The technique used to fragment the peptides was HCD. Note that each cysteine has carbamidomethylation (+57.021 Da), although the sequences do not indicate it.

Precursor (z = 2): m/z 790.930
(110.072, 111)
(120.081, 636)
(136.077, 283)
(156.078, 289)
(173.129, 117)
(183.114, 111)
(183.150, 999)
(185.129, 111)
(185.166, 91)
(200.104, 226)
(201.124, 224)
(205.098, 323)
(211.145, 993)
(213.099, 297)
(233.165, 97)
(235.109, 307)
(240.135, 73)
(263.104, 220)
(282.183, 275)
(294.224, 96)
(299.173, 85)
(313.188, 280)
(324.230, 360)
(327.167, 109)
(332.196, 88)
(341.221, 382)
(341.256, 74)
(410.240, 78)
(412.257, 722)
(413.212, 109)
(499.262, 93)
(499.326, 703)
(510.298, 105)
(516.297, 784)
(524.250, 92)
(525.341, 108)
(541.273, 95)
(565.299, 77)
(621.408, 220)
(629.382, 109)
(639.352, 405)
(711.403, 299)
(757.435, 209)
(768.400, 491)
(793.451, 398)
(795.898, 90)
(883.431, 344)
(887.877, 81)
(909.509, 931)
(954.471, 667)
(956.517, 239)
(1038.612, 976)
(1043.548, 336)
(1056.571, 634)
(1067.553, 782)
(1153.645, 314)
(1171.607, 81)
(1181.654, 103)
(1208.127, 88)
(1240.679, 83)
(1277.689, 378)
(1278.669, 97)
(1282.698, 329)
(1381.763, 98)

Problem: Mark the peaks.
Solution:
156.078	y1
213.099	y2
413.212	y4
541.273	y5
768.400	y8
883.431	y9
954.471	y10
1067.553	y11
1277.689	y13
639.352	y13(2+)
205.098	b2
524.250	y5-NH3
299.173	internal GIQ
324.230	internal PII
510.298	internal PIIAD
110.072	imm. H
120.081	imm. F

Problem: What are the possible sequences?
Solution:
1) FGVPIIADGGIQTVGH: 0.99

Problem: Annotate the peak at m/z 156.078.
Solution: The ion y1 accounts for m/z 156.078: the last residue (H), charge 1+.

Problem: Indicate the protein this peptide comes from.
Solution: Inosine-5'-monophosphate dehydrogenase 1 (IMPDH1, P20839), residues 357 to 372.